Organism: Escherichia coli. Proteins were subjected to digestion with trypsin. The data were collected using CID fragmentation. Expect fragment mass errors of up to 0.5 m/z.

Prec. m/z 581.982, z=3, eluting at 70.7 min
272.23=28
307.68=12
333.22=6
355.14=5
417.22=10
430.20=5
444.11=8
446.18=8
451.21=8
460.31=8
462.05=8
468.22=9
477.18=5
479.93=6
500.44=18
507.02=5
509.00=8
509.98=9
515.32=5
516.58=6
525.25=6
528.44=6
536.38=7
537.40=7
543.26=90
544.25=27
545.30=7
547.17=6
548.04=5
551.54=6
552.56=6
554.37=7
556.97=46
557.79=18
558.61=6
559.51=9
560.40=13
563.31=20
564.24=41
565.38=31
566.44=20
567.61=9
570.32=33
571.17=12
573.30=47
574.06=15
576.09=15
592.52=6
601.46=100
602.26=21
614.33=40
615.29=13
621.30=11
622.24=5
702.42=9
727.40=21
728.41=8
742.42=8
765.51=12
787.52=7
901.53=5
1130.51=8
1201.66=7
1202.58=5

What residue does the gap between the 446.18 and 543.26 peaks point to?
A difference of 97.08 is observed; it matches proline (P), residue mass 97.05.

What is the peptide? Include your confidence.
PGTVLIDM[Oxidation]SSIAPLASR
Reliability: 99%
Runners-up: n/a

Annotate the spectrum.
272.23 = y5^2, 307.68 = y6^2, 333.22 = y3, 355.14 = b4, 446.18 = y4, 468.22 = b5, 500.44 = b10-18^2, 543.26 = y5, 544.25 = y5 13C, 556.97 = b11-18^2, 563.31 = b6-18, 573.30 = y11-18^2, 576.09 = precursor-18^3, 601.46 = b12^2, 614.33 = y6, 615.29 = y6 13C, 727.40 = y7, 728.41 = y7 13C, 901.53 = y9, 1130.51 = b11, 1201.66 = b12, 1202.58 = b12 13C